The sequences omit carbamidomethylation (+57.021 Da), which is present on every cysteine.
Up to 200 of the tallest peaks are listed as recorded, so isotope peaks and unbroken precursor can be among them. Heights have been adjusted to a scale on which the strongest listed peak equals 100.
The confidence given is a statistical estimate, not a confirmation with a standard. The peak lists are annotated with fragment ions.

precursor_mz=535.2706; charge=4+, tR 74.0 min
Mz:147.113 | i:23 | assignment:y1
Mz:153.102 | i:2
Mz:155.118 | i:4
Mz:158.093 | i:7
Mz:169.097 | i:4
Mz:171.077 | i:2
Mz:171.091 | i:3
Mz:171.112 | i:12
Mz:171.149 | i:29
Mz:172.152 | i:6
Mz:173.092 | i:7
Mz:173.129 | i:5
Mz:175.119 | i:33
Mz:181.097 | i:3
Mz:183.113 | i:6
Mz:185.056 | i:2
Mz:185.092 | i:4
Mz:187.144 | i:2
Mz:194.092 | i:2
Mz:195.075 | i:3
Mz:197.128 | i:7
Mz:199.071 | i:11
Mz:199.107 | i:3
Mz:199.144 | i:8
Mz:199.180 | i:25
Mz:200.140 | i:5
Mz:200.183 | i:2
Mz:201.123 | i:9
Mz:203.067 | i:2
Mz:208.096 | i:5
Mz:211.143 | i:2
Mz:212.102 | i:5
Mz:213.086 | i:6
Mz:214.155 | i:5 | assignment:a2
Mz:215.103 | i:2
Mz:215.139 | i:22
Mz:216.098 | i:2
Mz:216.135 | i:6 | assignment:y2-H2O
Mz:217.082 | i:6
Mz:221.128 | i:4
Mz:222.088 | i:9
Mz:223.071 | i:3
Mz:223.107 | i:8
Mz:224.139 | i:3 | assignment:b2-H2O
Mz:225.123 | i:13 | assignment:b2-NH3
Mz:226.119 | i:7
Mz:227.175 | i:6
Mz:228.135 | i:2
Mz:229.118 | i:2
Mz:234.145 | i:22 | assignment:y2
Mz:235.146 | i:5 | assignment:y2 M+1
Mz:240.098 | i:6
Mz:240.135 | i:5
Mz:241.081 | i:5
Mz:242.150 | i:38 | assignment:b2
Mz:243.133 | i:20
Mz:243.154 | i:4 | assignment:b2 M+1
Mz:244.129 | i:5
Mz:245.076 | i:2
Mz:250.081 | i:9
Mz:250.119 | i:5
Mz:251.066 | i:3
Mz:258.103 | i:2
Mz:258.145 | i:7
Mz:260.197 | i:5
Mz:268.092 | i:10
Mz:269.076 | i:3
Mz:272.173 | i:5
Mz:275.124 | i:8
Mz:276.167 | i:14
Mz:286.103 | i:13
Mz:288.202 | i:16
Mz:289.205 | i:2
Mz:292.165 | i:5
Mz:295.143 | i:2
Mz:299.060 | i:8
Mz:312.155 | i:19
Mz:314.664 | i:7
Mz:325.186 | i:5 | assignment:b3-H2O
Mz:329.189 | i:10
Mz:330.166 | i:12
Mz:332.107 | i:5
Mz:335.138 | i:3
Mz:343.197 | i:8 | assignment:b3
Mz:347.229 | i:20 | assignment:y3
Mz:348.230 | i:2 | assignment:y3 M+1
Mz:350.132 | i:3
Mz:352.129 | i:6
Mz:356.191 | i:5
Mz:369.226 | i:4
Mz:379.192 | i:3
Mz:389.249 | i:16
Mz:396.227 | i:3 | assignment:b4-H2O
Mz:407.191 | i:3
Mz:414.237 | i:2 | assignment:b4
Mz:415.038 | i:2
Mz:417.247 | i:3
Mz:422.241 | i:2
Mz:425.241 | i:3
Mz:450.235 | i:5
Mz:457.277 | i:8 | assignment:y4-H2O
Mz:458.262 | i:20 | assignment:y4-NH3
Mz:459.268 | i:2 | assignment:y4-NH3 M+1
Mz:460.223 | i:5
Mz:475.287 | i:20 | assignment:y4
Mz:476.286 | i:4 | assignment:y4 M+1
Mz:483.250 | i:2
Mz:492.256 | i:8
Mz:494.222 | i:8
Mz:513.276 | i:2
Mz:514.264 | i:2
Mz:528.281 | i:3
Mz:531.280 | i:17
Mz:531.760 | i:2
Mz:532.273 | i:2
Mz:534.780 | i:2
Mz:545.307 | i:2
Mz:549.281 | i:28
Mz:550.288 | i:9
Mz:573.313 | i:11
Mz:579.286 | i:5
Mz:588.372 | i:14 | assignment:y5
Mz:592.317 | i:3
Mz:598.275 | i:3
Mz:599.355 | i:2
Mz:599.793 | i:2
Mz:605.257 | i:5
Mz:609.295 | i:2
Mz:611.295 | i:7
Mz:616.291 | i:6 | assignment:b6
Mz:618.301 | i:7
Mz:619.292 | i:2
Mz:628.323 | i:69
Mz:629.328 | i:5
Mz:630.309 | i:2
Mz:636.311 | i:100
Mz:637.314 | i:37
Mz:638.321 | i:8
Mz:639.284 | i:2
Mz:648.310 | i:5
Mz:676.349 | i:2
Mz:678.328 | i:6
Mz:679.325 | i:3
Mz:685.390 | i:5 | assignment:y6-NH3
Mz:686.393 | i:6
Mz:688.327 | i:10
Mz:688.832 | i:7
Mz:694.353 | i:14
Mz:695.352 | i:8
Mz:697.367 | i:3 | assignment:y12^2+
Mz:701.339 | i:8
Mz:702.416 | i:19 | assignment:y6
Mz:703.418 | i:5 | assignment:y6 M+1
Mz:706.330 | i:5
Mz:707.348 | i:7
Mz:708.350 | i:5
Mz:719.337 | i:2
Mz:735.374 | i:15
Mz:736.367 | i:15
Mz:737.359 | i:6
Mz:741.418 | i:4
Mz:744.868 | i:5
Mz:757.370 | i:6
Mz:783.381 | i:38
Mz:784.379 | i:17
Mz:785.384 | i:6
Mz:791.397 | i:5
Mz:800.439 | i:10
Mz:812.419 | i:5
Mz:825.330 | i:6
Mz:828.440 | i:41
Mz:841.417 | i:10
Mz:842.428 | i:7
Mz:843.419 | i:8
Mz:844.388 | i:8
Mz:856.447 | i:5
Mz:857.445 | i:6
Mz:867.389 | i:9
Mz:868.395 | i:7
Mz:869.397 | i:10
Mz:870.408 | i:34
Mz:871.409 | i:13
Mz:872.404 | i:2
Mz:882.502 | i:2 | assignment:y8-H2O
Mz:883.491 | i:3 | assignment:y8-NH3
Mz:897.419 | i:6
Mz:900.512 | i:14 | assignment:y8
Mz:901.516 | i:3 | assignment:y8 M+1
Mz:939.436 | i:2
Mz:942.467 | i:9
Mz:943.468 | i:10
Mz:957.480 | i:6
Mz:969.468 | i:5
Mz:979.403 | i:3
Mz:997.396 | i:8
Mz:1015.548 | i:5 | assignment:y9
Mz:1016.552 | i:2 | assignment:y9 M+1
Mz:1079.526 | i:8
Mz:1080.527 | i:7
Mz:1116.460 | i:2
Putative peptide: LQTASDESYKDPTNIQLSK
Probability: 99%
Other contenders: none
Modified residues: none
Chemical formula: C91H148N24O35
Calculated monoisotopic mass: 2137.0539 Da
Intensity explained: 17%
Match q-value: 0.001
Measured neutral mass: 2137.053 Da
Stretches of unproven order: L1-Q2, S5-D6, S8-K10, P12-T13

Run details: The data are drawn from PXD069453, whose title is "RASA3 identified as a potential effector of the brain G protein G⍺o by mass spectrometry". Organism: Mus musculus. The sample: material: whole brain lysate immunoprecipitate; treatment: anti-Gαo IP, GTPγS; dose: 100 µM nucleotide; extract: gel plug in-gel tryptic digest. Cleaved with trypsin. Measurements were performed with Q Exactive Plus as the instrument.